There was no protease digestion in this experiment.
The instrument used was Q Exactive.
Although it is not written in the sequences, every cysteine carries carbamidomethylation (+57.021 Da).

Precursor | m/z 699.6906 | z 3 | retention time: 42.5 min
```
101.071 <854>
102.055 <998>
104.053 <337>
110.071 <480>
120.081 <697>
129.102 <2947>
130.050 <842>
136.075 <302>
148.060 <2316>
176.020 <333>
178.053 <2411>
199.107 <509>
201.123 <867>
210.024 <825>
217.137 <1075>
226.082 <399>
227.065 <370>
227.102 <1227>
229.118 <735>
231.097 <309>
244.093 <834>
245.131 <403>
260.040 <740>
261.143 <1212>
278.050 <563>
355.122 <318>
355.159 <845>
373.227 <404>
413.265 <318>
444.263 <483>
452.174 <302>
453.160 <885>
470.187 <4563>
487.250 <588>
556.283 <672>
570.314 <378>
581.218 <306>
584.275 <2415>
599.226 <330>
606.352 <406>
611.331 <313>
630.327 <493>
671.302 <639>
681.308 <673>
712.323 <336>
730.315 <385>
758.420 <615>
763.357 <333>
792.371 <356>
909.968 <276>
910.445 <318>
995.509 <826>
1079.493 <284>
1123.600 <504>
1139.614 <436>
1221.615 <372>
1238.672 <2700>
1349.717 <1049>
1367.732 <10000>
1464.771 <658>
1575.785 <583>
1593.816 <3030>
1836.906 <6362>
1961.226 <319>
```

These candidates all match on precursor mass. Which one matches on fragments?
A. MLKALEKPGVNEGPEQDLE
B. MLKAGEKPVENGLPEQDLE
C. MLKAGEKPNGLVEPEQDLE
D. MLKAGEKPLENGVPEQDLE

C, which is MLKAGEKPNGLVEPEQDLE.

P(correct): 0.99
Peak identities: 1367.732 -> b13+, 1836.906 -> b17+, 470.187 -> internal PEQD, 1593.816 -> b15+, 1238.672 -> b12+, 148.060 -> y1+, 227.102 -> internal EP, 261.143 -> y2+, 217.137 -> a2+, 1349.717 -> b13-H2O+, 102.055 -> imm. E, 201.123 -> internal VE-CO, 101.071 -> imm. Q, 355.159 -> internal PEQ, 130.050 -> y1-H2O+, 244.093 -> internal QD, 229.118 -> internal VE, 1464.771 -> b14+, 758.420 -> b7+, 199.107 -> internal EP-CO, 630.327 -> b6+, 444.263 -> b4+, 1139.614 -> b11+, 373.227 -> b3+, 245.131 -> b2+, 730.315 -> y6+, 570.314 -> b11++, 104.053 -> imm. M, 712.323 -> y6-H2O+, 910.445 -> b17-NH3++, 611.331 -> b12-NH3++